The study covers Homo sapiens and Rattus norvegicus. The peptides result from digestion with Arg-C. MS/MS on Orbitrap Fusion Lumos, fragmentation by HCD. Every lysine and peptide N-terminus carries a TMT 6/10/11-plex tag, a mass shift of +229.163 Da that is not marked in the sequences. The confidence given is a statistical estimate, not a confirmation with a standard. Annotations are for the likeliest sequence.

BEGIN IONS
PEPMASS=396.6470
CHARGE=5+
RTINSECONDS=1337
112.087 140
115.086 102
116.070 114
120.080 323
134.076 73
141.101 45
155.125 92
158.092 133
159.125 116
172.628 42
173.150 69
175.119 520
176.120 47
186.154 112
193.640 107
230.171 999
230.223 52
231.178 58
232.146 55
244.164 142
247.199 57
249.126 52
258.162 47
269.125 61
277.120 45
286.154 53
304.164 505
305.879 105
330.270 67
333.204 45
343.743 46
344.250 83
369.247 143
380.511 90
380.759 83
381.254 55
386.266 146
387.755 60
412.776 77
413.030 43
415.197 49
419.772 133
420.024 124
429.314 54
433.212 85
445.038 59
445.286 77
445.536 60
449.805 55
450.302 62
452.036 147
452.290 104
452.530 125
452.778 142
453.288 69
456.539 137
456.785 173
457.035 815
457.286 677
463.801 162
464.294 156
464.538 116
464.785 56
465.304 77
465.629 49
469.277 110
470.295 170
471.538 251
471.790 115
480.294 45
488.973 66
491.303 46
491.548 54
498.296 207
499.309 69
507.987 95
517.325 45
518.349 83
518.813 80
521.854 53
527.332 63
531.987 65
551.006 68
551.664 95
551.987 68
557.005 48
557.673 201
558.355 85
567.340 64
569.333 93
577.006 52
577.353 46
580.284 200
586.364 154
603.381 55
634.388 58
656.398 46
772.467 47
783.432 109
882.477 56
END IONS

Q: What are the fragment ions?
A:
- 112.087: imm. R-17
- 120.080: imm. F
- 158.092: y1-17
- 175.119: y1
- 176.120: y1 M+1
- 193.640: b1^2
- 230.171: cleaved tag
- 258.162: b2^2
- 286.154: y2-18
- 304.164: y2
- 386.266: b1
- 415.197: y3-18
- 433.212: y3
- 463.801: b4-17^2
- 469.277: y5^2
- 488.973: y8^3
- 498.296: b2-17
- 518.813: y6^2
- 521.854: b5^2
- 531.987: y9^3
- 558.355: a3
- 569.333: b3-17
- 580.284: y4
- 586.364: b3

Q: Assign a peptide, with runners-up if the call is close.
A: REAKVKFEER [0.99]

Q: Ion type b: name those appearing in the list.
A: b1, b2, b3 and b5.

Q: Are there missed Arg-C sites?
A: The chain stayed uncut after R1, which makes 1.

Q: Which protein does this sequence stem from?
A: Large ribosomal subunit protein eL27 (RPL27, P61353, Homo sapiens), residues 112 to 121 (shared; other genes: 2).

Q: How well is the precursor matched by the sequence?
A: The calculated value is m/z 396.6459, and the resulting error is +2.7 ppm.